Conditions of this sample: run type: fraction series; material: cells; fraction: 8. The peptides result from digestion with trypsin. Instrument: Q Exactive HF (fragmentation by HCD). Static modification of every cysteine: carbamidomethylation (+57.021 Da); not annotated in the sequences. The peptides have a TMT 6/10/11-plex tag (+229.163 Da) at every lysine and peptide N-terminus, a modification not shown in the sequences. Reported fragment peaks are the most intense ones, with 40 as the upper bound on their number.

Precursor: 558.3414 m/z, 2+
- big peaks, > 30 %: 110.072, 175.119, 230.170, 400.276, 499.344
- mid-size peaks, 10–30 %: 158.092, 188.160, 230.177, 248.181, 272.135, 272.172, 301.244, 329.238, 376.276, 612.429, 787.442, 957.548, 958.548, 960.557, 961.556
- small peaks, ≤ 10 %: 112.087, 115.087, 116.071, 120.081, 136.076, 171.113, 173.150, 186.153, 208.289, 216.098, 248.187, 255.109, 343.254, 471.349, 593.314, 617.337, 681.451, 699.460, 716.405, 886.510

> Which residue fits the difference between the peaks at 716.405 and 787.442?
The observed gap, 71.037, agrees with the residue mass of alanine (A), 71.037.

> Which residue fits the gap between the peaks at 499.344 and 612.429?
The observed gap, 113.085, agrees with the residue mass of leucine or isoleucine (L/I), 113.084.

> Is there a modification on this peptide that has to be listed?
No, none to report.

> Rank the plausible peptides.
VAVLSQNR (confidence 99%)

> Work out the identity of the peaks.
y1 = 175.119, y5 = 617.337, y6 = 716.405, y7 = 787.442, b1 = 329.238, b2 = 400.276, b3 = 499.344, b4 = 612.429, b5 = 699.460, y1-NH3 = 158.092, y2-NH3 = 272.135, b5-H2O = 681.451, a1 = 301.244, a3 = 471.349, int(AV) = 171.113, int(SQ) = 216.098, imm R-NH3 = 112.087, tag ion = 230.170

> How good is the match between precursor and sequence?
Using the theoretical m/z of 558.3403, one obtains an error of +1.9 ppm.

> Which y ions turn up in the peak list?
y1, y5, y6 and y7.

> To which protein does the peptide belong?
Acetyl-CoA acetyltransferase, cytosolic (ACAT2, Q9BWD1), residues 181 to 188.